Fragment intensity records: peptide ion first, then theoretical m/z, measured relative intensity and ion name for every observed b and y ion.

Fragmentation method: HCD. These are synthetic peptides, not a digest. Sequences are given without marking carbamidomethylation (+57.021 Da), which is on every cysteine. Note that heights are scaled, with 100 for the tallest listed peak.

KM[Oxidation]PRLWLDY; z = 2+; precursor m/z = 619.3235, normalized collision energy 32
```
182.08 [21] <y1>
276.14 [9] <b2>
297.11 [18] <y2>
410.19 [2] <y3>
414.73 [6] <b6^2>
471.27 [7] <b7^2>
528.79 [22] <b8^2>
529.29 [11] <b4>
642.38 [3] <b5>
828.45 [11] <b6>
865.46 [3] <y6>
941.54 [11] <b7>
962.51 [100] <y7>
1056.57 [8] <b8>
1109.54 [18] <y8>
```

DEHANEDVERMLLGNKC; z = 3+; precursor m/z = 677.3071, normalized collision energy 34
```
179.05 [100] <y1>
245.08 [5] <b2>
307.14 [30] <y2>
382.14 [83] <b3>
406.15 [1] <b7^2>
421.19 [4] <y3>
453.17 [25] <b4>
478.21 [17] <y4>
496.26 [3] <y8^2>
567.22 [14] <b5>
591.29 [9] <y5>
598.25 [31] <b10^2>
610.32 [11] <y10^2>
663.77 [32] <b11^2>
667.83 [3] <y11^2>
696.26 [7] <b6>
704.38 [3] <y6>
720.31 [26] <b12^2>
732.35 [4] <y12^2>
776.86 [9] <b13^2>
789.37 [13] <y13^2>
805.37 [12] <b14^2>
811.29 [11] <b7>
824.89 [18] <y14^2>
835.42 [3] <y7>
862.39 [9] <b15^2>
893.42 [4] <y15^2>
910.35 [4] <b8>
991.52 [2] <y8>
1039.40 [1] <b9>
1120.56 [2] <y9>
1195.50 [1] <b10>
1219.63 [1] <y10>
1326.54 [2] <b11>
1334.66 [1] <y11>
1439.62 [1] <b12>
1552.71 [1] <b13>
```

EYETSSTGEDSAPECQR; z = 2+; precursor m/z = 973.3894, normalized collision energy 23
```
175.12 [3] <y1>
293.11 [2] <b2>
303.18 [3] <y2>
422.16 [5] <b3>
463.21 [7] <y3>
523.20 [5] <b4>
610.24 [5] <b5>
689.30 [100] <y5>
697.27 [3] <b6>
712.29 [2] <y13^2>
760.34 [13] <y6>
762.82 [10] <y14^2>
798.32 [5] <b7>
827.34 [11] <y15^2>
847.37 [12] <y7>
855.34 [2] <b8>
962.40 [17] <y8>
984.38 [7] <b9>
1091.44 [5] <y9>
1099.41 [5] <b10>
1148.46 [21] <y10>
1186.44 [5] <b11>
1249.51 [12] <y11>
1257.48 [23] <b12>
1336.54 [11] <y12>
1423.58 [7] <y13>
1483.57 [2] <b14>
1524.62 [4] <y14>
```

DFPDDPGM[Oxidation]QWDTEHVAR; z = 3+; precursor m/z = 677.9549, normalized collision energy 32
```
175.12 [18] <y1>
241.65 [6] <y4^2>
246.16 [18] <y2>
263.10 [14] <b2>
345.22 [16] <y3>
356.69 [9] <y6^2>
360.16 [3] <b3>
414.20 [6] <y7^2>
482.28 [26] <y4>
507.24 [5] <y8^2>
571.27 [3] <y9^2>
611.33 [12] <y5>
644.79 [6] <y10^2>
673.30 [11] <y11^2>
712.37 [33] <y6>
721.83 [100] <y12^2>
779.34 [15] <y13^2>
827.40 [42] <y7>
836.85 [7] <y14^2>
885.38 [24] <y15^2>
1013.48 [28] <y8>
1141.54 [17] <y9>
1345.60 [3] <y11>
1442.65 [2] <y12>
```

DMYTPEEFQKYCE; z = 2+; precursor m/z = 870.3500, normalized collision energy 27
```
148.06 [19] <y1>
247.07 [63] <b2>
308.09 [39] <y2>
410.14 [56] <b3>
471.15 [10] <y3>
511.19 [46] <b4>
599.25 [31] <y4>
615.26 [84] <y9^2>
665.78 [16] <y10^2>
727.31 [16] <y5>
874.38 [17] <y6>
1003.42 [12] <y7>
1229.51 [100] <y9>
1330.56 [11] <y10>
```

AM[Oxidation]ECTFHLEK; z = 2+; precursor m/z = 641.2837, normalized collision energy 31
```
147.11 [21] <y1>
219.08 [39] <b2>
276.16 [20] <y2>
348.12 [13] <b3>
389.24 [25] <y3>
467.73 [5] <y7^2>
508.15 [1] <b4>
526.30 [28] <y4>
532.25 [11] <y8^2>
605.77 [23] <y9^2>
673.37 [19] <y5>
756.27 [1] <b6>
774.41 [30] <y6>
893.33 [9] <b7>
934.45 [48] <y7>
1006.41 [9] <b8>
1063.49 [100] <y8>
1135.45 [8] <b9>
```

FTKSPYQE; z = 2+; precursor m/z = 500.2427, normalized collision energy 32
```
148.06 [91] <y1>
249.12 [43] <b2>
276.12 [45] <y2>
281.16 [18] <b5^2>
362.69 [10] <b6^2>
377.22 [13] <b3>
426.72 [8] <b7^2>
439.18 [6] <y3>
464.25 [44] <b4>
536.24 [60] <y4>
561.30 [46] <b5>
623.27 [32] <y5>
724.37 [64] <b6>
751.36 [100] <y6>
852.41 [92] <y7>
```

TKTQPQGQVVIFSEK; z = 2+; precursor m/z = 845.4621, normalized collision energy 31
```
147.11 [19] <y1>
230.15 [47] <b2>
276.16 [9] <y2>
331.20 [20] <b3>
363.19 [33] <y3>
459.26 [19] <b4>
484.76 [2] <b9^2>
510.26 [56] <y4>
534.30 [5] <b10^2>
556.31 [1] <b5>
590.84 [2] <b11^2>
616.34 [26] <y11^2>
623.34 [30] <y5>
684.37 [4] <b6>
722.41 [42] <y6>
741.39 [2] <b7>
794.94 [7] <y14^2>
821.48 [11] <y7>
949.54 [3] <y8>
968.52 [9] <b9>
1006.56 [24] <y9>
1067.58 [12] <b10>
1134.62 [7] <y10>
1180.67 [9] <b11>
1231.67 [100] <y11>
1327.74 [4] <b12>
1359.73 [3] <y12>
1460.77 [12] <y13>
1543.81 [2] <b14>
```

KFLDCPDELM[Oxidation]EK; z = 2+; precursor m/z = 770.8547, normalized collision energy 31
```
147.11 [22] <y1>
276.17 [35] <b2>
389.25 [36] <b3>
423.19 [45] <y3>
504.28 [60] <b4>
519.22 [9] <y8^2>
536.27 [29] <y4>
664.31 [35] <b5>
665.32 [51] <y5>
780.34 [9] <y6>
876.39 [24] <b7>
877.40 [100] <y7>
1005.43 [31] <b8>
1037.43 [67] <y8>
1118.52 [35] <b9>
1152.45 [56] <y9>
1265.54 [56] <y10>
1394.60 [11] <b11>
1412.61 [27] <y11>
```

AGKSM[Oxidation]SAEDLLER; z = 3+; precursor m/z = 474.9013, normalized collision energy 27
```
129.07 [4] <b2>
175.12 [16] <y1>
209.13 [3] <y3^2>
246.12 [3] <b5^2>
257.16 [3] <b3>
265.67 [6] <y4^2>
289.63 [17] <b6^2>
304.16 [39] <y2>
323.18 [2] <y5^2>
325.15 [12] <b7^2>
344.19 [2] <b4>
389.67 [8] <b8^2>
417.25 [98] <y3>
447.19 [22] <b9^2>
491.23 [10] <b5>
503.73 [3] <b10^2>
530.33 [53] <y4>
578.26 [35] <b6>
645.36 [100] <y5>
647.82 [7] <y11^2>
649.30 [23] <b7>
676.33 [21] <y12^2>
774.40 [91] <y6>
778.34 [7] <b8>
845.44 [6] <y7>
893.37 [25] <b9>
932.47 [3] <y8>
1006.45 [5] <b10>
```

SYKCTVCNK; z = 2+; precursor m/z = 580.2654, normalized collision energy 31
```
147.11 [17] <y1>
251.10 [12] <b2>
261.16 [19] <y2>
421.19 [34] <y3>
455.22 [89] <y7^2>
520.25 [17] <y4>
536.75 [16] <y8^2>
539.23 [11] <b4>
621.30 [34] <y5>
640.28 [3] <b5>
739.34 [10] <b6>
781.33 [100] <y6>
909.43 [55] <y7>
1013.42 [5] <b8>
```

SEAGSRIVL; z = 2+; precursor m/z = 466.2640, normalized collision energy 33
```
132.10 [9] <y1>
217.08 [40] <b2>
231.17 [2] <y2>
288.12 [2] <b3>
294.64 [2] <b6^2>
500.36 [2] <y4>
587.39 [4] <y5>
588.27 [7] <b6>
644.41 [33] <y6>
701.36 [7] <b7>
715.45 [100] <y7>
800.43 [4] <b8>
844.49 [2] <y8>
```

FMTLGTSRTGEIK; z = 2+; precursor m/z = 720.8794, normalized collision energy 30
```
147.11 [35] <y1>
260.20 [44] <y2>
279.12 [51] <b2>
380.16 [46] <b3>
446.26 [4] <y4>
474.76 [7] <y9^2>
493.25 [1] <b4>
531.30 [22] <y10^2>
547.31 [6] <y5>
581.82 [76] <y11^2>
591.28 [2] <b11^2>
647.35 [32] <y12^2>
790.44 [13] <y7>
891.49 [18] <y8>
894.45 [7] <b8>
948.51 [100] <y9>
995.50 [2] <b9>
1061.59 [42] <y10>
1162.64 [73] <y11>
1181.56 [53] <b11>
1293.68 [2] <y12>
1294.65 [19] <b12>
```

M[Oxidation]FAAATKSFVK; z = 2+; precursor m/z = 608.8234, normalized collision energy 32
```
147.11 [34] <y1>
246.18 [14] <y2>
295.11 [86] <b2>
355.22 [2] <y6^2>
366.15 [72] <b3>
390.73 [3] <y7^2>
393.25 [8] <y3>
412.70 [1] <b8^2>
426.25 [8] <y8^2>
437.19 [11] <b4>
461.77 [14] <y9^2>
480.28 [29] <y4>
486.24 [1] <b9^2>
508.22 [4] <b5>
535.31 [12] <y10^2>
709.42 [30] <y6>
780.46 [48] <y7>
824.40 [4] <b8>
851.50 [87] <y8>
922.54 [100] <y9>
971.47 [5] <b9>
1069.60 [15] <y10>
```